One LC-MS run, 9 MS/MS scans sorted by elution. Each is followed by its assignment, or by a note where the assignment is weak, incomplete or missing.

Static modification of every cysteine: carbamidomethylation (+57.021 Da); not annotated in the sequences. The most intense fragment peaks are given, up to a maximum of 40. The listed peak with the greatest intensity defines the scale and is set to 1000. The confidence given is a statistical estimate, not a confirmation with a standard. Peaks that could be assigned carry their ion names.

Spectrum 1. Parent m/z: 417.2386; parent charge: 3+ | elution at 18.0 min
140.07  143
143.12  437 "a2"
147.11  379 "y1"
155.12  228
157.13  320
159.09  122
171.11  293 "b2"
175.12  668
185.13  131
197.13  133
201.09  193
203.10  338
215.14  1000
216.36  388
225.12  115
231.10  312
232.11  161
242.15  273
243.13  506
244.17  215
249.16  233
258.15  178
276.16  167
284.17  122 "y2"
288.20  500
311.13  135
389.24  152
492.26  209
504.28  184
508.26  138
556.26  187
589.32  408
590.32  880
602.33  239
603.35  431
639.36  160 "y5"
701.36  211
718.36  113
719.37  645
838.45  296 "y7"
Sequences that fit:
1) VALQAQIQNHK (0.90)
Explained intensity: 14%
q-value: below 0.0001
Protein match: Nesprin-2 (SYNE2, F1MF78)
Precursor neutral mass: 1248.694 Da
Order not fixed by the main ion series: V1-A2, L3-Q4, A5-Q6, I7-N9

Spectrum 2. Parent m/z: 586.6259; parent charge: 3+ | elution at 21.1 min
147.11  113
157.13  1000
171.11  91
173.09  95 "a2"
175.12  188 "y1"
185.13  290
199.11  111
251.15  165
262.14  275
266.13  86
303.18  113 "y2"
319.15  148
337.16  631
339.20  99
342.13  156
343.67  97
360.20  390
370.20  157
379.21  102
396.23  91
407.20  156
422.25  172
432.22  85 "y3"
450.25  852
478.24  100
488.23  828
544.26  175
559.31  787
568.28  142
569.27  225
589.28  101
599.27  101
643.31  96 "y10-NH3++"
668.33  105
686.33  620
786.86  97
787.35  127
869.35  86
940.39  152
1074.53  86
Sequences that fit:
1) EAALAQQEEEKVEQR (0.60)
Precursor neutral mass: 1756.856 Da

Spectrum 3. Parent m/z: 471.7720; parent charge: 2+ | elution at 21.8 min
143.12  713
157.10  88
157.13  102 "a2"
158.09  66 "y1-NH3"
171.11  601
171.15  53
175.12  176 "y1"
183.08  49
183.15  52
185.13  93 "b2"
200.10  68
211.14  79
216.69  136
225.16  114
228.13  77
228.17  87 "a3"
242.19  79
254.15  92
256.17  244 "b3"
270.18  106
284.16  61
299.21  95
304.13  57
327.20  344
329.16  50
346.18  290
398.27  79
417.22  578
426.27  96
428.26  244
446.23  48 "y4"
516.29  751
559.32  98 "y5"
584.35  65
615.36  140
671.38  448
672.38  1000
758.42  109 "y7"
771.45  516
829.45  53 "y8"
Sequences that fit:
1) LAAQLEAAR (0.90)
Explained intensity: 13%
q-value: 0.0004
Protein match: protein-serine/threonine phosphatase (SSH3, A6QLP9)
Precursor neutral mass: 941.529 Da
Order not fixed by the main ion series: E6-A8
Looks chimeric with: AVVGVVAGGGR [z=2] - 171.11 -> b2; 270.18 -> b3; 327.20 -> b4; 346.18 -> y4; 417.22 -> y5; 426.27 -> b5; 516.29 -> y6; 615.36 -> y7; 672.38 -> y8; 771.45 -> y9

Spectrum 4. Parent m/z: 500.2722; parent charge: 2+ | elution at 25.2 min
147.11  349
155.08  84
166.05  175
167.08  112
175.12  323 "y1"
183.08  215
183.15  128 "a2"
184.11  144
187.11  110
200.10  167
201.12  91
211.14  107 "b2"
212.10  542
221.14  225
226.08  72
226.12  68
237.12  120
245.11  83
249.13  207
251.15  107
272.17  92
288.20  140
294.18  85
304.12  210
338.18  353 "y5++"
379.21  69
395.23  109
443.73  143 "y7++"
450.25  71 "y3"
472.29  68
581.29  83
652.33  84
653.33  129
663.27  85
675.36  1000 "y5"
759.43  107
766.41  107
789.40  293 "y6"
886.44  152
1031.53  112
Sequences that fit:
1) IPNPQFQR (0.99)
Explained intensity: 35%
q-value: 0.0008
Protein match: X-ray repair cross-complementing protein 5 (XRCC5, A0AAA9T9H6)
Precursor neutral mass: 998.530 Da
Order not fixed by the main ion series: P4-Q5, F6-Q7

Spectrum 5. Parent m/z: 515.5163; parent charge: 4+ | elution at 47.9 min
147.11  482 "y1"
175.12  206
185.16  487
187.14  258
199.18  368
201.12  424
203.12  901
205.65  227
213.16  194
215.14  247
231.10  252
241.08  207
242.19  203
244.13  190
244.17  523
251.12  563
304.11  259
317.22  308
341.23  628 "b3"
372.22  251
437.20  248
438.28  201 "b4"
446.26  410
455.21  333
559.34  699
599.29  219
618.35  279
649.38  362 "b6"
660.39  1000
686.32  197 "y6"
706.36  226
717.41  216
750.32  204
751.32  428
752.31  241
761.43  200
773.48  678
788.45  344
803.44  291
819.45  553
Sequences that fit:
1) LRAPPNPTLEHFYMTSGK (0.90)
Explained intensity: 13%
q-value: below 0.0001
Protein match: Ceramide synthase 2 (CERS2, Q3ZBF8)
Precursor neutral mass: 2058.036 Da
Order not fixed by the main ion series: L1-A3, P5-N6, P7-F12, Y13-G17

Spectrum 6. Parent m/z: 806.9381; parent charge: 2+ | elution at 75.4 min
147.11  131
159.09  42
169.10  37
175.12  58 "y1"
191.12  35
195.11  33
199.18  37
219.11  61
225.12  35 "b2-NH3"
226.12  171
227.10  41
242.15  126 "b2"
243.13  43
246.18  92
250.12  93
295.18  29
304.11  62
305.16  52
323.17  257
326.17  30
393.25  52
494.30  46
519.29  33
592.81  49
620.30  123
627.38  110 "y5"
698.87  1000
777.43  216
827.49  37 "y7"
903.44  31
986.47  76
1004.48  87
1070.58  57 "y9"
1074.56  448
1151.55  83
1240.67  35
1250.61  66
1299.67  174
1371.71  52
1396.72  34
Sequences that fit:
1) IQMGIDQTVPLLER (0.90)
Explained intensity: 10%
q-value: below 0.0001
Protein match: BLOC-1-related complex subunit 5 (BORCS5, Q08DP2)
Precursor neutral mass: 1611.862 Da
Order not fixed by the main ion series: I1-Q2, M3-I5, D6-Q7, T8-V9, P10-E13

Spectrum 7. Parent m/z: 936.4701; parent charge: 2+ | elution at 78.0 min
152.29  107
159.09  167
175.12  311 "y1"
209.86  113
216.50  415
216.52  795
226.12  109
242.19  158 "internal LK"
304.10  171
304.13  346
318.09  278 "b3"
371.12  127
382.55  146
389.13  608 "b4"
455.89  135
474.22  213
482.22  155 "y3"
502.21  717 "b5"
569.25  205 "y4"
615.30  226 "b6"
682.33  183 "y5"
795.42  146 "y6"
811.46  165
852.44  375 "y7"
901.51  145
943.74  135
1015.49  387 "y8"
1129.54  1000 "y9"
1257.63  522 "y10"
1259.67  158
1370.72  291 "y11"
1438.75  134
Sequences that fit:
1) SDDALLKNYGLLSCFR (0.99)
Explained intensity: 61%
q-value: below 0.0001
Precursor neutral mass: 1870.926 Da
Order not fixed by the main ion series: S1-D3, C14-F15

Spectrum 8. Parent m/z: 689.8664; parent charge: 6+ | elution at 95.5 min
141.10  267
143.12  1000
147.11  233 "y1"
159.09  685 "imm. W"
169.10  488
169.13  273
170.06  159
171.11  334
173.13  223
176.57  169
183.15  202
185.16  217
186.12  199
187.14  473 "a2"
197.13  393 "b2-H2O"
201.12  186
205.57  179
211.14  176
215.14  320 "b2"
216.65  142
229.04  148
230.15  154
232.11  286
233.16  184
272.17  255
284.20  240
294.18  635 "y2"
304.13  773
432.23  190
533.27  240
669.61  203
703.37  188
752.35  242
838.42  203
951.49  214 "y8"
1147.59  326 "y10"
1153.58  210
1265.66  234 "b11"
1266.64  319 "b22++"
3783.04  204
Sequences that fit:
1) ITWLAETEHALPVPAICVTYEHLITKPVLGKDEDFK (0.60)
Precursor neutral mass: 4133.155 Da

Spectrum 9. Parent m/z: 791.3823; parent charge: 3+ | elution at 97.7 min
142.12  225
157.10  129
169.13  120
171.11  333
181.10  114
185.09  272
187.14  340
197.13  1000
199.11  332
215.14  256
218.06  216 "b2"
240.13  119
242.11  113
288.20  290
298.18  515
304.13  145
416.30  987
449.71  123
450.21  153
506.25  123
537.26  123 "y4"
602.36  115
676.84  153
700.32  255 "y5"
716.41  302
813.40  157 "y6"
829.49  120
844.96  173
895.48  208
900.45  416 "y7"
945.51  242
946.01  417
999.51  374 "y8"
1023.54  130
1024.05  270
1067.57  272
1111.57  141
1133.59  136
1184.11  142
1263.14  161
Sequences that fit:
1) GCIELDTLNEEVVSLYNFEK (0.90)
Explained intensity: 15%
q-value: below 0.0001
Protein match: Laminin subunit alpha-5 (LAMA5, A0A3Q1MA79)
Precursor neutral mass: 2371.125 Da
Order not fixed by the main ion series: G1-C2, I3-V12, N17-K20
Looks chimeric with: LTTPTYGDLNHLVSATMSGVTTCLRFPGQLNADLRK [z=5] - 215.14 -> b2; 416.30 -> y3; 602.36 -> y5; 716.41 -> y6; 829.49 -> y7

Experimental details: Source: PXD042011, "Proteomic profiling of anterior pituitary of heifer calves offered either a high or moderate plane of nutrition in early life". The specimen is from Bos taurus. The study asks how an enhanced plane of nutrition in early life affects the anterior pituitary proteome of heifer calves. Calves were fed a high or moderate plane of nutrition from 3 to 21 weeks of age. Anterior pituitary tissue was then harvested for label-free proteomics. The protease here was trypsin. Mass spectrometer: Q Exactive HF. Fragmentation method: HCD.